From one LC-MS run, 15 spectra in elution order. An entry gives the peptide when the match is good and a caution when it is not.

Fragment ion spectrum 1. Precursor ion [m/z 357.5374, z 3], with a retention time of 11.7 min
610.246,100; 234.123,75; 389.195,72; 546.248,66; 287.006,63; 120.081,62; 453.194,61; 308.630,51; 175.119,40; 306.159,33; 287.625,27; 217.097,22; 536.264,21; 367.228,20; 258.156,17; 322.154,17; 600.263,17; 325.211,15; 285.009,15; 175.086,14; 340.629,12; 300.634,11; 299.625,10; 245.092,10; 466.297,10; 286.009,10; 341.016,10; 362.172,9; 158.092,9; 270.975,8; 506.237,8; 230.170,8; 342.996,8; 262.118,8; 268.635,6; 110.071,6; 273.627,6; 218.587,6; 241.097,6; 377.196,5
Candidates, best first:
1) [TMT6plex]-HVVEAMR [90%]
Chemical formula: C43[13C]4H80N13[15N]O12S; Bonds covered: 6 of 6; From protein: Phosphoglucosamine mutase (glmM, A0ABX6NFN6)
Assignments: 110.071 [imm(H)], 158.092 [y1-NH3], 175.119 [y1], 230.170 [whole tag], 306.159 [y2], 367.228 [b1], 377.196 [y3], 466.297 [b2], 506.237 [y4]

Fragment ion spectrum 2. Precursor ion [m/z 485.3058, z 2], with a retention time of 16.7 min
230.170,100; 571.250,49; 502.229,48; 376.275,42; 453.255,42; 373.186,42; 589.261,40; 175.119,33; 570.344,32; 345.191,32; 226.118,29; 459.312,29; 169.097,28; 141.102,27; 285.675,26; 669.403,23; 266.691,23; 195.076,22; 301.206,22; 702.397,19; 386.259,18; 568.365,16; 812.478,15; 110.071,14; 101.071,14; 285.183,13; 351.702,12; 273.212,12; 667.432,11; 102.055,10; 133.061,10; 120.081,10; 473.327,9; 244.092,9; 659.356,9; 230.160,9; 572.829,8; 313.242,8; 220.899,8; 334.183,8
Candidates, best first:
1) [TMT6plex]-APGIVQR [90%]
Chemical formula: C40[13C]4H77N12[15N]O11; Bonds covered: 4 of 6; From protein: ATP synthase subunit alpha (atpA, A0A6P1ZNI9)
Assignments: 101.071 [imm(Q)], 175.119 [y1], 230.170 [whole tag], 273.212 [a1], 301.206 [b1], 568.365 [b4], 667.432 [b5], 669.403 [y6]

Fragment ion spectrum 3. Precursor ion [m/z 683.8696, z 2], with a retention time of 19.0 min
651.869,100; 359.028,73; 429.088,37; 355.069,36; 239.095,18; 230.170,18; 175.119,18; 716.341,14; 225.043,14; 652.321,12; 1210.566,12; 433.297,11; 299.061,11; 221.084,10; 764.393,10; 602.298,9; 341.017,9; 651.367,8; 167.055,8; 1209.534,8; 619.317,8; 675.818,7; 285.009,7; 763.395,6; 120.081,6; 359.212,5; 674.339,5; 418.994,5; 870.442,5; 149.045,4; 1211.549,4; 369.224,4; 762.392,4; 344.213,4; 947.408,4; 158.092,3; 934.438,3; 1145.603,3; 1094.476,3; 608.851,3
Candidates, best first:
1) [TMT6plex]-M[Oxidation]AELEDGK[TMT6plex] [45%]
2) anything else [55%]
Assignments: 230.170 [whole tag], 433.297 [y2], 651.869 [prec-CH4SO^2], 870.442 [b6-CH4SO], 934.438 [b6]

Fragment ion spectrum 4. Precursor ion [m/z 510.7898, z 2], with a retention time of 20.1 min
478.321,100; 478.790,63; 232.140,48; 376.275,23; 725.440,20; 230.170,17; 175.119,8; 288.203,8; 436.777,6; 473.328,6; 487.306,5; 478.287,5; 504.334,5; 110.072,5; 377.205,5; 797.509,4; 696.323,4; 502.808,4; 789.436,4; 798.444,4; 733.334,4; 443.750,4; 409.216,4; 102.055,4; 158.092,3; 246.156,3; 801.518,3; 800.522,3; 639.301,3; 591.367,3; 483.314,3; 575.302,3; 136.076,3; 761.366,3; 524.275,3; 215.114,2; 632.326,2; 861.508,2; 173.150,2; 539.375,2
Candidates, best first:
1) [TMT6plex]-M[Oxidation]LLADGR [98%]
Chemical formula: C40[13C]4H78N11[15N]O13S; Bonds covered: 3 of 6
Assignments: 158.092 [y1-NH3], 175.119 [y1], 215.114 [y2-NH3], 230.170 [whole tag], 232.140 [y2], 377.205 [b1], 478.790 [prec-CH4SO^2], 539.375 [b3-CH4SO], 725.440 [b5-CH4SO], 789.436 [b5]

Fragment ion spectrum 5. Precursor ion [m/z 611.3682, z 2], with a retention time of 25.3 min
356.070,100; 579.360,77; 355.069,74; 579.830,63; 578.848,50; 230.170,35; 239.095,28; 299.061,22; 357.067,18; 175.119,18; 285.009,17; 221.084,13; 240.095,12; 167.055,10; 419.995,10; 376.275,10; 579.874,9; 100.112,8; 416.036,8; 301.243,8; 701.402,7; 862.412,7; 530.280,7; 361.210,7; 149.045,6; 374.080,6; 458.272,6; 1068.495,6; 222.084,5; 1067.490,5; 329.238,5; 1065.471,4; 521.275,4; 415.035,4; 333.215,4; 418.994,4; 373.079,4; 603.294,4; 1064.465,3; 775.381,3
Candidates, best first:
1) [TMT6plex]-VM[Oxidation]ELAGK[TMT6plex] [90%]
Chemical formula: C48[13C]8H98N10[15N]2O15S; Bonds covered: 2 of 6
Assignments: 230.170 [whole tag], 301.243 [a1], 329.238 [b1], 376.275 [y1], 458.272 [b2-H2O]

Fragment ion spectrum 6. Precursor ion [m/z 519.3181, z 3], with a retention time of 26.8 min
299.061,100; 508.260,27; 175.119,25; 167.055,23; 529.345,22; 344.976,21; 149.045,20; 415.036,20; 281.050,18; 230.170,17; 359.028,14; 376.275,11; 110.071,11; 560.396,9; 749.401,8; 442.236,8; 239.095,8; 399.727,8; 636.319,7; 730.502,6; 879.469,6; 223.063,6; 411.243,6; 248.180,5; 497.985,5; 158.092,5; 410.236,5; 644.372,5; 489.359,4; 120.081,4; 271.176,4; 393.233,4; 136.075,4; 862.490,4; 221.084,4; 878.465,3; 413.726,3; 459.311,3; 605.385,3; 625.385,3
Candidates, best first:
1) [TMT6plex]-IAM[Oxidation]QHGLAIK[TMT6plex] [90%]
Chemical formula: C64[13C]8H124N16[15N]2O17S; Bonds covered: 5 of 9; From protein: PTS mannose/fructose/sorbose transporter subunit IIB (DQK91_20880, A0A6P1ZC71)
Assignments: 110.071 [imm(H)], 230.170 [whole tag], 376.275 [y1], 413.726 [b5^2], 442.236 [b6^2], 489.359 [y2], 497.985 [prec-CH4SO^3], 560.396 [y3], 625.385 [b4-CH4SO], 730.502 [y5]

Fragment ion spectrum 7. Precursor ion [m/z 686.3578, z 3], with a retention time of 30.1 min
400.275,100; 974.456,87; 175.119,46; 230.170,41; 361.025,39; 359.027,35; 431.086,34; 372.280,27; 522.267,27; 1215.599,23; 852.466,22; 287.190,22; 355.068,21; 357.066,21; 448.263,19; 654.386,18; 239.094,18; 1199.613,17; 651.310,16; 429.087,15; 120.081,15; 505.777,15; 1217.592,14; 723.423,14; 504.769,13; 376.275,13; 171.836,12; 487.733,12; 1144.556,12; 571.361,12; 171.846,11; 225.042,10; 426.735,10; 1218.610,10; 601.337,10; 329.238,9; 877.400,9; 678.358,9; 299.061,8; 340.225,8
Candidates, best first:
1) [TMT6plex]-EIEPYADDSEFRK[TMT6plex] [90%]
Chemical formula: C86[13C]8H143N19[15N]2O30; Bonds covered: 5 of 12; From protein: Alpha-1,4 glucan phosphorylase (DQK91_00720, A0A6P1ZKK9)
Assignments: 120.081 [imm(F)], 230.170 [whole tag], 340.225 [y3^2], 376.275 [y1], 448.263 [y5^2], 505.777 [y6^2], 601.337 [b3]

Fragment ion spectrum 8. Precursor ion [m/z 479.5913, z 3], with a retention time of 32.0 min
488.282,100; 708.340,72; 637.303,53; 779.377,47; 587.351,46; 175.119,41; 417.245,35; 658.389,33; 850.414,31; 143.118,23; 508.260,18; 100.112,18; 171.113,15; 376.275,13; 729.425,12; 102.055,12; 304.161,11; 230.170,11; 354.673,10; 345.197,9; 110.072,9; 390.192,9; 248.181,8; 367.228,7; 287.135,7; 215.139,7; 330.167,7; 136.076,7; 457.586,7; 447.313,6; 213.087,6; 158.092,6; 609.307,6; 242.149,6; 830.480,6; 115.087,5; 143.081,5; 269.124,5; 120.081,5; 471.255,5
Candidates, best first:
1) [TMT6plex]-DYEAAAVALER [99%]
Chemical formula: C60[13C]4H102N15[15N]O21; Bonds covered: 10 of 10; From protein: PEP-CTERM system TPR-repeat protein PrsT (prsT, A0A6P1ZFK3)
Assignments: 102.055 [imm(E)], 115.087 [AA-CO internal], 136.076 [imm(Y)], 143.081 [AA internal], 143.118 [AV-CO internal], 158.092 [y1-NH3], 171.113 [AV internal], 175.119 [y1], 230.170 [whole tag], 242.149 [AAV internal], 287.135 [y2-NH3], 304.161 [y2], 345.197 [b1], 417.245 [y3], 471.255 [y4-NH3], 488.282 [y4], 508.260 [b2], 587.351 [y5], 609.307 [a3], 637.303 [b3], 658.389 [y6], 708.340 [b4], 729.425 [y7], 779.377 [b5], 850.414 [b6]

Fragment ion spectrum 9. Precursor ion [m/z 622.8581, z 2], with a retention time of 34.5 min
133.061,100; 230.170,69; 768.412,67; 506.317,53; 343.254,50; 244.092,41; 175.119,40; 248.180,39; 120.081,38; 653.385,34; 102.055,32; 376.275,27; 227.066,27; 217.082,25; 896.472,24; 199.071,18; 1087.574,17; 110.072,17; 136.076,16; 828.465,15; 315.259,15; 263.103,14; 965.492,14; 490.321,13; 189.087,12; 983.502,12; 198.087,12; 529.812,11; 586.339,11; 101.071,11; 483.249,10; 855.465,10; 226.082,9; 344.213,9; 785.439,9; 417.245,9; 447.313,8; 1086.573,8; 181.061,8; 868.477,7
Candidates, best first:
1) [TMT6plex]-NIELELER [90%]
Chemical formula: C51[13C]4H94N13[15N]O18; Bonds covered: 4 of 7
Assignments: 102.055 [imm(E)], 175.119 [y1], 230.170 [whole tag], 344.213 [b1], 417.245 [y3], 586.339 [b3], 828.465 [b5]

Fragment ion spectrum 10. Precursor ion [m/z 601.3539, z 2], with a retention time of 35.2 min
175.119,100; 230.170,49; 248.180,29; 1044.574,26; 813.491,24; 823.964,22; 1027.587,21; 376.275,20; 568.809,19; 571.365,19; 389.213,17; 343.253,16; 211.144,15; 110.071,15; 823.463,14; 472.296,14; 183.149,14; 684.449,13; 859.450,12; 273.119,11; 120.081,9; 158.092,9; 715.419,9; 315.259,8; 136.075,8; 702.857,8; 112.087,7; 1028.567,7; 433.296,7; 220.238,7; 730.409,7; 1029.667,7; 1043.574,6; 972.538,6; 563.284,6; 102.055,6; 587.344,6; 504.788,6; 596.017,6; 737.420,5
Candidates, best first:
1) [TMT6plex]-IEVIEVDR [99%]
Chemical formula: C50[13C]4H93N12[15N]O17; Bonds covered: 6 of 7
Assignments: 102.055 [imm(E)], 112.087 [imm(R-NH3)], 158.092 [y1-NH3], 175.119 [y1], 230.170 [whole tag], 273.119 [y2-NH3], 315.259 [a1], 343.253 [b1], 389.213 [y3], 472.296 [b2], 571.365 [b3], 684.449 [b4], 730.409 [y6], 813.491 [b5], 859.450 [y7], 1027.587 [b7]

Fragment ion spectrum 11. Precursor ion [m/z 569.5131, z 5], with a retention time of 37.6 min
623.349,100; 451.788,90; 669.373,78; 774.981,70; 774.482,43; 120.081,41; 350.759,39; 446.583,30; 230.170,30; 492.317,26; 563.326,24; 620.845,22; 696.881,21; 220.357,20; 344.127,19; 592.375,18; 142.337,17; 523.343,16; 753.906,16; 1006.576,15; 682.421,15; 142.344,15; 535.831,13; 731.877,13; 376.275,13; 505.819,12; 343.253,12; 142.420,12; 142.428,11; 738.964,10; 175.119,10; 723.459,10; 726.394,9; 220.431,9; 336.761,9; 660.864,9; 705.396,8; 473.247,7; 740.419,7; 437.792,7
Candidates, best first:
1) [TMT6plex]-DLSK[TMT6plex]PMDFNPDDIK[TMT6plex]EHVR [90%]
Chemical formula: C117[13C]12H206N29[15N]3O37S; Bonds covered: 8 of 17; From protein: Periplasmic [NiFe] hydrogenase large subunit (DQK91_07035, A0A6P1ZIP9)
Assignments: 120.081 [imm(F)], 175.119 [y1], 230.170 [whole tag], 344.127 [PMD internal], 446.583 [y9^3], 451.788 [b4^2], 505.819 [y6^2], 563.326 [y7^2], 620.845 [y8^2], 623.349 [b7^2], 660.864 [y9-NH3^2], 669.373 [y9^2], 696.881 [b8^2], 726.394 [y10^2], 753.906 [b9^2]

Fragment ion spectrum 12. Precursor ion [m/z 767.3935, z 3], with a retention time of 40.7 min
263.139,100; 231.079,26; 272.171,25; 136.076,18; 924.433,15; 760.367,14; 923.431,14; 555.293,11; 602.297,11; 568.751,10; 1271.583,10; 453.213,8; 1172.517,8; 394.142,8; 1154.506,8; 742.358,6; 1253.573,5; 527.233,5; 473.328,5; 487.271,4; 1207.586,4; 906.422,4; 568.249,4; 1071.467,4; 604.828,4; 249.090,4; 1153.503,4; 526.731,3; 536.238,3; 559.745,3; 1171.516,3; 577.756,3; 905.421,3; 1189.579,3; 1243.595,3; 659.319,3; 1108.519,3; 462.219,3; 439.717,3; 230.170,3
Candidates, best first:
1) [TMT6plex]-IQLHTDGDVM[Oxidation]GSLMAVDPR [35%]
2) [TMT6plex]-IQLHTDGDVMGSLM[Oxidation]AVDPR [25%]
3) anything else [40%]
The site of the modification is ambiguous.
Assignments under the best match: 230.170 [whole tag], 272.171 [y2], 555.293 [b8^2], 604.828 [b9^2], 906.422 [y17-H2O^2]

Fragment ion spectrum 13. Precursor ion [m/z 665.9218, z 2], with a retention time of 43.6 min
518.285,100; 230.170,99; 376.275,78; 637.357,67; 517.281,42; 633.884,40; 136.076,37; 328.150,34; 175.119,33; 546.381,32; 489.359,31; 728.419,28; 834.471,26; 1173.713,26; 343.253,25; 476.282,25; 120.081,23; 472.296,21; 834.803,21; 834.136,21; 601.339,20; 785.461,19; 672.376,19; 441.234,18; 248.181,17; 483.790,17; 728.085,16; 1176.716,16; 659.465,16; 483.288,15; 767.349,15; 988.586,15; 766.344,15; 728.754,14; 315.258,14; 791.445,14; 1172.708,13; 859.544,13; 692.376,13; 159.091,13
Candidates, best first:
1) [TMT6plex]-LEEALGLK[TMT6plex] [55%]
2) [TMT6plex]-IEEALGLK[TMT6plex] [45%]
Mass alone cannot separate the I and L versions.
Assignments under the best match: 230.170 [whole tag], 315.258 [a1], 343.253 [b1], 376.275 [y1], 472.296 [b2], 489.359 [y2], 546.381 [y3], 601.339 [b3], 659.465 [y4], 672.376 [b4], 785.461 [b5], 859.544 [y6], 988.586 [y7]

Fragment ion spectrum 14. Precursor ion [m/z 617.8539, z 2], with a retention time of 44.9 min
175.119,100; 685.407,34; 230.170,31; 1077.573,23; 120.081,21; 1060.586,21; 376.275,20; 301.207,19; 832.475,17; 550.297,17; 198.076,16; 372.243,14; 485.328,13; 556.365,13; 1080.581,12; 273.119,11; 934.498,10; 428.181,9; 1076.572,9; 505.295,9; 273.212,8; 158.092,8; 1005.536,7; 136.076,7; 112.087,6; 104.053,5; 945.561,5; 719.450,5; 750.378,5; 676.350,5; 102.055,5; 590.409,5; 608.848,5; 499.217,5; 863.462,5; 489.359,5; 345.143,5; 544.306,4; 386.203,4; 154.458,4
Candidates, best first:
1) [TMT6plex]-AALAEFLDR [99%]
Chemical formula: C53[13C]4H92N13[15N]O16; Bonds covered: 8 of 8; From protein: Molybdopterin synthase catalytic subunit (DQK91_15015, A0A6P1ZF45)
Assignments: 102.055 [imm(E)], 112.087 [imm(R-NH3)], 120.081 [imm(F)], 158.092 [y1-NH3], 175.119 [y1], 230.170 [whole tag], 273.119 [y2-NH3], 273.212 [a1], 301.207 [b1], 372.243 [b2], 386.203 [y3-NH3], 485.328 [b3], 550.297 [y4], 556.365 [b4], 608.848 [prec-H2O^2], 685.407 [b5], 750.378 [y6], 832.475 [b6], 863.462 [y7], 934.498 [y8], 945.561 [b7], 1060.586 [b8]

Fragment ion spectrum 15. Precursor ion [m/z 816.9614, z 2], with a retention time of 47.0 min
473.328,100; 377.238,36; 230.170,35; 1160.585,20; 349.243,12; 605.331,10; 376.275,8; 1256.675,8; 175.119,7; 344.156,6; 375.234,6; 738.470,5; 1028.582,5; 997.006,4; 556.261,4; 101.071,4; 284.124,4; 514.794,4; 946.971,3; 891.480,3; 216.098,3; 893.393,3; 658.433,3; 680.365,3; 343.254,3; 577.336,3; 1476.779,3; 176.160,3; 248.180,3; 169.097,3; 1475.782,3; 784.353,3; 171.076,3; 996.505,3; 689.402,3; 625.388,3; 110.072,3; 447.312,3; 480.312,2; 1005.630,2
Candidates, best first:
1) [TMT6plex]-FPMPLETDPK[TMT6plex] [98%]
Chemical formula: C70[13C]8H123N13[15N]2O20S; Bonds covered: 5 of 9
Assignments: 230.170 [whole tag], 349.243 [a1], 376.275 [y1], 377.238 [b1], 473.328 [y2], 514.794 [y7^2], 556.261 [PLETD internal], 577.336 [a3], 605.331 [b3], 689.402 [y4], 1028.582 [y7], 1160.585 [b8], 1256.675 [y9]

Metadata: organism=Oceanidesulfovibrio marinus. The sample: run type: fraction series; strain: CS1; material: cells. Proteolysis: trypsin. Instrument: Q Exactive Plus; fragmentation: HCD.